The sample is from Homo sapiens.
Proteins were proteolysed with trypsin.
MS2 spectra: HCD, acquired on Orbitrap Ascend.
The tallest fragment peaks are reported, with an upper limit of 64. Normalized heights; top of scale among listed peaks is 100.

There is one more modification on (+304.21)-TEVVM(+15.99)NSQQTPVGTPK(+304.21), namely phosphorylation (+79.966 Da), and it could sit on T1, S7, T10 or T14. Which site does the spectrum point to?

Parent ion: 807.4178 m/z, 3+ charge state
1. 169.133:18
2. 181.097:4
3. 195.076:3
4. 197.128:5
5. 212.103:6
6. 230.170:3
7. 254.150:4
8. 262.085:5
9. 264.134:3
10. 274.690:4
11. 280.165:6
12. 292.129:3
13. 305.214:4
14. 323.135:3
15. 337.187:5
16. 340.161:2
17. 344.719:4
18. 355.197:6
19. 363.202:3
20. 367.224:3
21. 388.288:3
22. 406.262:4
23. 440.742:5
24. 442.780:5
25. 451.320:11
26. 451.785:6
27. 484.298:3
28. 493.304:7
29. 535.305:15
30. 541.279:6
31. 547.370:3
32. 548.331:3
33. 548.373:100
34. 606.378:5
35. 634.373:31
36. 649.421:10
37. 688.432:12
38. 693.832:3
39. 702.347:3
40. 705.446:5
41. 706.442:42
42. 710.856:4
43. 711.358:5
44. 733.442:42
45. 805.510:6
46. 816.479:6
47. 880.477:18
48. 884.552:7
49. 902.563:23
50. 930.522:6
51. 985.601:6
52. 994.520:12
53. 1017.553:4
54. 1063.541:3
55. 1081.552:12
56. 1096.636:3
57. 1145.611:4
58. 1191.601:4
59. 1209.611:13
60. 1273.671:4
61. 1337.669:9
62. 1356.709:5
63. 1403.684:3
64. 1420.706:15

The modification must be on T10, not on S7, to fit b7 at 1081.552, b8 at 1209.611 and b9 at 1337.669. The ions y3 at 649.421, y4 at 706.442 and y6 at 902.563 fit T10 and not T14. b3 at 634.373, b4 at 733.442 and b5 at 880.477 will fit T10 but will not fit T1. site: T10 | peptide: (+304.21)-TEVVM(+15.99)NSQQT(+79.97)PVGTPK(+304.21).

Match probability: 99%
Annotated peaks:
* 169.133 = int. PV-CO
* 197.128 = int. PV
* 254.150 = int. PVG
* 262.085 = int. M(+15.99)N
* 274.690 = y2(2+)
* 305.214 = tag ion
* 344.719 = y4-H2O(2+)
* 355.197 = int. PVGT
* 406.262 = b1
* 442.780 = y6-H2O(2+)
* 451.320 = y1
* 451.785 = y6(2+)
* 493.304 = y7-H3PO4(2+)
* 535.305 = b2
* 548.373 = y2
* 606.378 = a3
* 634.373 = b3
* 649.421 = y3
* 688.432 = y4-H2O
* 705.446 = a4
* 706.442 = y4
* 733.442 = b4
* 805.510 = y5
* 816.479 = b5-CH4SO
* 880.477 = b5
* 884.552 = y6-H2O
* 902.563 = y6
* 930.522 = b6-CH4SO
* 985.601 = y7-H3PO4
* 994.520 = b6
* 1017.553 = b7-CH4SO
* 1063.541 = b7-H2O
* 1081.552 = b7
* 1145.611 = b8-CH4SO
* 1191.601 = b8-H2O
* 1209.611 = b8
* 1273.671 = b9-CH4SO
* 1337.669 = b9
* 1420.706 = b10-H3PO4